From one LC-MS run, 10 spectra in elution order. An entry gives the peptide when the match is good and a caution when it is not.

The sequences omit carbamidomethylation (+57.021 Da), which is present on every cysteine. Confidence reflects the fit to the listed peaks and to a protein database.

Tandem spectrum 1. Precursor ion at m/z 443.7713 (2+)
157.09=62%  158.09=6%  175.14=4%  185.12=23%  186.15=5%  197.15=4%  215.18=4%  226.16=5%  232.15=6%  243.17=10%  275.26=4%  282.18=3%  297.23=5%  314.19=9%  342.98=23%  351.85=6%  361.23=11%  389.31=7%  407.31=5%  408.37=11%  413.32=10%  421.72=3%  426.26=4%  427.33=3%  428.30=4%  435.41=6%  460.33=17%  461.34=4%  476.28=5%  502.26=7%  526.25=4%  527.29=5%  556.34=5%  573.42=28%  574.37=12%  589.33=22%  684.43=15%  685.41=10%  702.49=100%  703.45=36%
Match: AIELANKK, 90%
Bonds covered: 6 of 7
Neutral mass: 885.528 Da
Order not shown by the fragments: none
Assigned peaks:
157.09 → a2
185.12 → b2
275.26 → y2
314.19 → b3
342.98 → y6-H2O(2+)
351.85 → y6(2+)
389.31 → y3
408.37 → y7(2+)
427.33 → b4
460.33 → y4
461.34 → y4 iso1
556.34 → y5-NH3
573.42 → y5
574.37 → y5 iso1
684.43 → y6-H2O
702.49 → y6
703.45 → y6 iso1

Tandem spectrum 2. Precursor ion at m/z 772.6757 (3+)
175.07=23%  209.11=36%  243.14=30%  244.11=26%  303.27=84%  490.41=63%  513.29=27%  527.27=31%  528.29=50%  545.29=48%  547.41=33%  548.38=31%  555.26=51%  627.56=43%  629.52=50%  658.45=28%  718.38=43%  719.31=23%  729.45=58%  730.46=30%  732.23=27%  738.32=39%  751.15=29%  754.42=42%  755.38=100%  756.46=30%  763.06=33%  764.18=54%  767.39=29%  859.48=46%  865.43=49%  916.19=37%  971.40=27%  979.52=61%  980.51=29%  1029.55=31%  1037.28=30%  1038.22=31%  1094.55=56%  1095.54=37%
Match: NKNELTDEDYN(deam)NFYHDKR, 90%; alternatively NKNELTDEDYNN(deam)FYHDKR, 5%
Same sequence; the site is what is uncertain.
Bonds covered: 12 of 17
Neutral mass: 2315.005 Da
Order not shown by the fragments: N1-K2, N3-E4, T6-D7, E8-D9, H15-D16
Assigned peaks, assuming the first:
175.07 → y1
243.14 → b2
303.27 → y2
490.41 → y7(2+)
555.26 → y4
629.52 → y9(2+)
718.38 → y5
719.31 → y5 iso1
751.15 → y11(2+)
859.48 → y13(2+)
865.43 → y6
916.19 → y14(2+)
971.40 → y15-H2O(2+)
979.52 → y7
1037.28 → y16(2+)
1094.55 → y8
1095.54 → y8 iso1

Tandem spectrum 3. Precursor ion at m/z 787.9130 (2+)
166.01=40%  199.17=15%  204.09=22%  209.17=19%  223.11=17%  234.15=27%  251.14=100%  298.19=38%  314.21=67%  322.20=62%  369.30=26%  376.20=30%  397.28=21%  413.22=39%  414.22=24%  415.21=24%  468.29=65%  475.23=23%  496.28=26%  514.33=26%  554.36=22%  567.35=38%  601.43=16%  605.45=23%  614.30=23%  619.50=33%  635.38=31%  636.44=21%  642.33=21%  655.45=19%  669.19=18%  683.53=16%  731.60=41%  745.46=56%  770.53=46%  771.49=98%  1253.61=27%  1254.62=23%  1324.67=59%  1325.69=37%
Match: IHASSGTTGKPTVVGY, 90%
Bonds covered: 6 of 15
Neutral mass: 1573.811 Da
Order not shown by the fragments: G6-K10, P11-V13, V14-Y16
Assigned peaks:
223.11 → a2
234.15 → b2-NH3
251.14 → b2
322.20 → b3
369.30 → b8-H2O(2+)
468.29 → a5
496.28 → b5
619.50 → b13(2+)
635.38 → y6
731.60 → y15(2+)
745.46 → y7-H2O
1253.61 → y13
1254.62 → y13 iso1
1324.67 → y14
1325.69 → y14 iso1

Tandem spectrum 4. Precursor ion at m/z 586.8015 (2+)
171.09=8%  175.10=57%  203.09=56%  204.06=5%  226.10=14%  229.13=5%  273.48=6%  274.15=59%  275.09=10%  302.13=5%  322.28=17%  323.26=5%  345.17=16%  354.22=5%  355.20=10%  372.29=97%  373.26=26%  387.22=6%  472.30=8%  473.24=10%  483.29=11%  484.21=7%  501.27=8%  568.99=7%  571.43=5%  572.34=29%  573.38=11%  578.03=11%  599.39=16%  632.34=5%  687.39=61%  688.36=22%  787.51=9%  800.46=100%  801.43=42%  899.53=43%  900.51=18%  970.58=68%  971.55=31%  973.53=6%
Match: AMAVLN(deam)AEPQK, 98%
Bonds covered: 7 of 10
Neutral mass: 1171.588 Da
Order not shown by the fragments: A1-M2, P9-K11
Assigned peaks:
175.10 → a2
203.09 → b2
274.15 → b3
345.17 → a4
354.22 → y3-H2O
355.20 → b4-H2O or y3-NH3
372.29 → y3
373.26 → b4
483.29 → y4-H2O
501.27 → y4
572.34 → y5
573.38 → y5 iso1
578.03 → precursor-H2O(2+)
687.39 → y6
688.36 → y6 iso1
800.46 → y7
899.53 → y8
900.51 → y8 iso1
970.58 → y9
971.55 → y9 iso1

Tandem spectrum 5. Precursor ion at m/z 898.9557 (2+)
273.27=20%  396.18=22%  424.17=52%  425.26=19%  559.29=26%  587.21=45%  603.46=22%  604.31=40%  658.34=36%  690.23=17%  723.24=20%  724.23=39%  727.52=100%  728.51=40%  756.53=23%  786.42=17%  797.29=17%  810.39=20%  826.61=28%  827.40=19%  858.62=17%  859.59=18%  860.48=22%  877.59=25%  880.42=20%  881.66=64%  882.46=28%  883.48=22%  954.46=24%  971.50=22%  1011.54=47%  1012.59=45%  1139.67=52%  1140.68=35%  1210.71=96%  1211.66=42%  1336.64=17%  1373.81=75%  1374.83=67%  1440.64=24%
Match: (carb)-NEHYAQGQVPLQTLR, 85%; alternatively none of these, 15%
Bonds covered: 6 of 14
Neutral mass: 1795.897 Da
Order not shown by the fragments: N1-H3, G7-Q8, P10-R15
Assigned peaks:
396.18 → a3
424.17 → b3
425.26 → b3 iso1
559.29 → a4
587.21 → b4
658.34 → b5
727.52 → y6
728.51 → y6 iso1
786.42 → b6
826.61 → y7
954.46 → y8 or b8-NH3
971.50 → b8
1011.54 → y9
1139.67 → y10
1140.68 → y10 iso1
1210.71 → y11
1211.66 → y11 iso1
1373.81 → y12
1374.83 → y12 iso1

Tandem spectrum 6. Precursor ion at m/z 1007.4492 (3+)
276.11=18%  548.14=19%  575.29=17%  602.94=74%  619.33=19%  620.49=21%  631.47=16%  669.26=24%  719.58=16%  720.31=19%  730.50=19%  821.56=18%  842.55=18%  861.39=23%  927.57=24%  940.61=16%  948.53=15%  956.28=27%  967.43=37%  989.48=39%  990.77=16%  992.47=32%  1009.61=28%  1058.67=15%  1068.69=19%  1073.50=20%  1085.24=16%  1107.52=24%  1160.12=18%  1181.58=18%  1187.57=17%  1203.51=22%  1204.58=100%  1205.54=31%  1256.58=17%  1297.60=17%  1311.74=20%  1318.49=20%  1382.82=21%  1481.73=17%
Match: EYNSNYNAEIVFQMNPNGNTTANEGTK, 90%
Bonds covered: 10 of 26
Neutral mass: 3019.326 Da
Order not shown by the fragments: E1-N7, I10-V11, F12-N15, P16-N17, G18-N19, N23-K27
Assigned peaks:
548.14 → y5
619.33 → y6
720.31 → y7
821.56 → y8
956.28 → b8
992.47 → y10
1068.69 → y20(2+)
1085.24 → b9
1181.58 → b10-NH3
1203.51 → y12
1297.60 → b11

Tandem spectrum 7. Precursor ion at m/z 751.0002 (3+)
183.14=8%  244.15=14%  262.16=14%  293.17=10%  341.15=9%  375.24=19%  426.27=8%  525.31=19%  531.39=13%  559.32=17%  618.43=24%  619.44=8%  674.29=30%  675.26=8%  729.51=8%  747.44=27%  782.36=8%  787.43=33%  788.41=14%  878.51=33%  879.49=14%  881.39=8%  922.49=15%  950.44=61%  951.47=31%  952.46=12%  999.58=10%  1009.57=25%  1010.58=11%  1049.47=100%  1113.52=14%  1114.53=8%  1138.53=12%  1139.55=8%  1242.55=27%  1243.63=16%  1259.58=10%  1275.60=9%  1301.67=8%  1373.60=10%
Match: TREGN(deam)DLYYEMMESGVIDK, 95%
Bonds covered: 12 of 18
Neutral mass: 2249.979 Da
Order not shown by the fragments: T1-N5, G15-V16, D18-K19
Assigned peaks:
244.15 → y2-H2O
262.16 → y2
375.24 → y3
426.27 → b4-H2O
531.39 → y5
559.32 → b5
618.43 → y6
619.44 → y6 iso1
674.29 → b6
675.26 → b6 iso1
747.44 → y7
787.43 → b7
788.41 → b7 iso1
878.51 → y8
879.49 → y8 iso1
922.49 → a8
950.44 → b8
951.47 → b8 iso1
1009.57 → y9
1010.58 → y9 iso1
1113.52 → b9
1114.53 → b9 iso1
1138.53 → y10
1139.55 → y10 iso1
1242.55 → b10
1243.63 → b10 iso1
1301.67 → y11
1373.60 → b11

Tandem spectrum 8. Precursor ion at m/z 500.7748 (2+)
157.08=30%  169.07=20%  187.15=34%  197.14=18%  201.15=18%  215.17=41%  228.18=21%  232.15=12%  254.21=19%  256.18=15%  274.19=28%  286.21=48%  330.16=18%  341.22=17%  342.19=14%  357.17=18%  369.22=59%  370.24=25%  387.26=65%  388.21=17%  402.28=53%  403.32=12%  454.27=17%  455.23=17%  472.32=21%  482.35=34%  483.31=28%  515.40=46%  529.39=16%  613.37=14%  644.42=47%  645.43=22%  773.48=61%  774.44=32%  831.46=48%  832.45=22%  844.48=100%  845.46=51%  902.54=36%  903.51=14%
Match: (carb)-IAEEIGLGR, 80%; alternatively none of these, 20%
Neutral mass: 999.535 Da
Assigned peaks:
157.08 → b1
215.17 → y2-NH3
228.18 → b2
232.15 → y2
357.17 → b3
387.26 → y7(2+)
402.28 → y4
403.32 → y4 iso1
515.40 → y5
644.42 → y6
645.43 → y6 iso1
773.48 → y7
774.44 → y7 iso1
844.48 → y8
845.46 → y8 iso1

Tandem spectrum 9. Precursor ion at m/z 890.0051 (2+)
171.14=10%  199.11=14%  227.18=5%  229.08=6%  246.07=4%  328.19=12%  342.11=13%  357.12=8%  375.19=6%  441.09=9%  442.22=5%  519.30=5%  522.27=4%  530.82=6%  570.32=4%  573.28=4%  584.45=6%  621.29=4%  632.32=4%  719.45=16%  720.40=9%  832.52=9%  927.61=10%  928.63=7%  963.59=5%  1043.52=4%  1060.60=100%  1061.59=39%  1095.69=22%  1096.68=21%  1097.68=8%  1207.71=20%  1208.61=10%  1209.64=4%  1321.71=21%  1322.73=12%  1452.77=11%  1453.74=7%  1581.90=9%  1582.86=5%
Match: ILLDN(deam)NPAPLTGLTGLR, 65%; alternatively none of these, 35%
Neutral mass: 1777.996 Da
Assigned peaks:
199.11 → a2
227.18 → b2
328.19 → y3-NH3
570.32 → b5
927.61 → y9
928.63 → y9 iso1
1095.69 → y11

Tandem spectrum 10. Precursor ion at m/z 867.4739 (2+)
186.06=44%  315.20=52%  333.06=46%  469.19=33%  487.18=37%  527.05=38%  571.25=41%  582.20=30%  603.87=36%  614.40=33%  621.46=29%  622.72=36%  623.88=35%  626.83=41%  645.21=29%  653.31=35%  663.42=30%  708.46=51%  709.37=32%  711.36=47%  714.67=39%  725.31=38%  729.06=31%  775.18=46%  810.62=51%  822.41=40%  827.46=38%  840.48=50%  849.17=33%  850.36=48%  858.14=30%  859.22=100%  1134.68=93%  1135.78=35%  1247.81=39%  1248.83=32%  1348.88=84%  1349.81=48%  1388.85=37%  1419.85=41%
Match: NAEATIAELLALGVQAK + a sodium ion in place of a proton (+21.982 Da) (site open), 90%
Neutral mass: 1732.933 Da
Assigned peaks:
186.06 → b2
315.20 → b3
469.19 → b5-H2O
487.18 → b5
582.20 → b6-H2O
653.31 → b7-H2O
775.18 → y15(2+)
810.62 → y16(2+)
822.41 → b8
1134.68 → y11
1135.78 → y11 iso1
1247.81 → y12
1248.83 → y12 iso1
1348.88 → y13
1349.81 → y13 iso1
1388.85 → b14
1419.85 → y14

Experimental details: The sample: organism: enrichment culture (Acetobacterium wieringae and Comamonas sp.); material: cells; medium: H2/bicarbonate minimal medium; treatment: isoprene; time: 10 days. Cleaved with trypsin. Acquisition details: instrument Orbitrap Fusion Lumos, fragmentation HCD. Fragment masses are of low resolution, good to about 0.5 m/z.